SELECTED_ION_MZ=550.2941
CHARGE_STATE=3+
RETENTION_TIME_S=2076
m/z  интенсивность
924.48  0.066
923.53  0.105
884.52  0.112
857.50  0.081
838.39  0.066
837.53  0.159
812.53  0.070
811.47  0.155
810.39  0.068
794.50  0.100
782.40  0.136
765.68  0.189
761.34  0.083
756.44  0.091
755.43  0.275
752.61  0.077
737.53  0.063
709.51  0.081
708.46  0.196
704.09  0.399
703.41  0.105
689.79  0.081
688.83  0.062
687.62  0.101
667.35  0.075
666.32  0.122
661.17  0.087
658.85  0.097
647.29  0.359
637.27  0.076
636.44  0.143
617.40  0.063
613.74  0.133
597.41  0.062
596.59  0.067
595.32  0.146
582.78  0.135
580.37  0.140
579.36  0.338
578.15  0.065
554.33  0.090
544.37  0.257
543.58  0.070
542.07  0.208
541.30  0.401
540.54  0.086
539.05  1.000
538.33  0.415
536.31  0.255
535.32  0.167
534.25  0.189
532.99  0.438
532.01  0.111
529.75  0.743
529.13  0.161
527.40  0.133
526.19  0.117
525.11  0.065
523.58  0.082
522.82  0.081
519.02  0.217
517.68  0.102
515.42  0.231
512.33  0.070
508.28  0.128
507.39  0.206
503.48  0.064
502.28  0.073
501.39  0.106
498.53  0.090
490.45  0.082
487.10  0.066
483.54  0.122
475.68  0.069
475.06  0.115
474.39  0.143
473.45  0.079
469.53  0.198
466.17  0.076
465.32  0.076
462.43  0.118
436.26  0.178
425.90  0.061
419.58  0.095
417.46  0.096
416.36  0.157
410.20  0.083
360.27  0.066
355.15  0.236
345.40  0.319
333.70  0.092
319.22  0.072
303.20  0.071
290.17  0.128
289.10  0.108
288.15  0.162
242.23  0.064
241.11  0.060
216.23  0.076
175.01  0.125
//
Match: ENLK[+57.0215]AAQEEYIKR
Estimated confidence: 80%
Other contenders: [+57.0215]-ENLKAAQEEYIKR (confidence 5%)
Too few site-determining ions to place the modification firmly.
Fragment annotation (first sequence):
175.01,y1
303.20,y2
416.36,y3
579.36,y4
708.46,y5
837.53,y6
483.54,y7++
519.02,y8++
554.33,y9++
647.29,y10++
703.41,y11++
617.40,b10++
595.32,b5-H2O
216.23,a2
580.37,y4 M+1
709.51,y5 M+1
838.39,y6 M+1

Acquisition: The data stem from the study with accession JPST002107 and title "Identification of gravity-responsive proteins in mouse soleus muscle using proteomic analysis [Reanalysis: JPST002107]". Source organism: Mus musculus. The proteins were cleaved with trypsin. Mass spectrometer LTQ Orbitrap Elite, fragmentation CID. Low-resolution MS/MS; allow 0.5 m/z on fragment masses.